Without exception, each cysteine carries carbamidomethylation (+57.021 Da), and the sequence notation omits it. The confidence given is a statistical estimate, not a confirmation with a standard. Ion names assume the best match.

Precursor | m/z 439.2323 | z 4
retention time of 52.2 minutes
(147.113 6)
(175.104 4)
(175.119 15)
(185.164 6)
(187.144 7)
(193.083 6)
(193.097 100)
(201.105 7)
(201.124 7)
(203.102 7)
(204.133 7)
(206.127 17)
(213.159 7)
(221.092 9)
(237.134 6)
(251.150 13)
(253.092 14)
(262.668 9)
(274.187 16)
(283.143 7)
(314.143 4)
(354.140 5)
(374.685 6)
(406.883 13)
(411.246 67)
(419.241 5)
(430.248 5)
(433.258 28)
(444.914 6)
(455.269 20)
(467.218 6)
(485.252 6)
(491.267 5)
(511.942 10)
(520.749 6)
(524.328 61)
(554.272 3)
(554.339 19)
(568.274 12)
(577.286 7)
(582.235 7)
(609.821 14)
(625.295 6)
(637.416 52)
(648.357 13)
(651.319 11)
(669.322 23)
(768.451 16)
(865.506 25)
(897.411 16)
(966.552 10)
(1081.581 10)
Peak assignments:
175.119: y1 +R
274.187: y2 +V
411.246: y3 +H
206.127: y3^2+
524.328: y4 +L
262.668: y4^2+
637.416: y5 +L
768.451: y6 +M
865.506: y7 +P
433.258: y7^2+
966.552: y8 +T
1081.581: y9 +D
609.821: y10^2+ +H
406.883: y10^3+
511.942: y13^3+ +TTI
221.092: b2 +GY
193.097: a2
203.102: int(TT)
237.134: int(HV)
251.150: int(IH)
253.092: int(HD)
354.140: int(HDT)
455.269: int(PMLL)
Call: GYTTIHDTPMLLHVR
Estimated confidence: very high
Mods: none | Chemical formula: C78H124N22O22S | Monoisotopic mass: 1752.8981 Da | Mass error: +1.1 ppm | Cleavages seen: 11 of 14 | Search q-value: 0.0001 | Taxon: Mus musculus | Neutral mass: 1752.900 Da

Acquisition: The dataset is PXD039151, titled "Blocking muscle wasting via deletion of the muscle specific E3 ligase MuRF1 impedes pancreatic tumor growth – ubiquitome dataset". The sample was taken from Mus musculus. Recorded for this sample: material: tibialis anterior muscle (pooled); extract: diGly (K-ε-GG) ubiquitin remnant peptide enrichment. The protein sample was treated with trypsin for digestion. The spectra come from Orbitrap Fusion Lumos, and fragmentation was by HCD.